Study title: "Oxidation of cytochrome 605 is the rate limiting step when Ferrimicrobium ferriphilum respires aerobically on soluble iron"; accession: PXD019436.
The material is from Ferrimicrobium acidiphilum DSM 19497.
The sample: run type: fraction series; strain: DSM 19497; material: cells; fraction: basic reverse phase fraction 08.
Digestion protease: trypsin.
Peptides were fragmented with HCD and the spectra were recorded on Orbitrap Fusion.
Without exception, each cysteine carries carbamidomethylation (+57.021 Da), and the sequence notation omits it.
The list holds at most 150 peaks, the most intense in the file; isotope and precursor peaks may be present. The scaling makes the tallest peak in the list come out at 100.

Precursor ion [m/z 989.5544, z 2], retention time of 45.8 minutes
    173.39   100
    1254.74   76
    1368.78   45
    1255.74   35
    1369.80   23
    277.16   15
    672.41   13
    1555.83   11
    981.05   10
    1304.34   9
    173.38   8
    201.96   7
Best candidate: YLFSVNPGTTLLGQLGGIK - toss-up
Observed mass: 1977.094 Da
Annotation: b2 at 277.16; y7 at 672.41; p-NH3^2+ at 981.05; y13 at 1254.74; y13 M+1 at 1255.74; y14 at 1368.78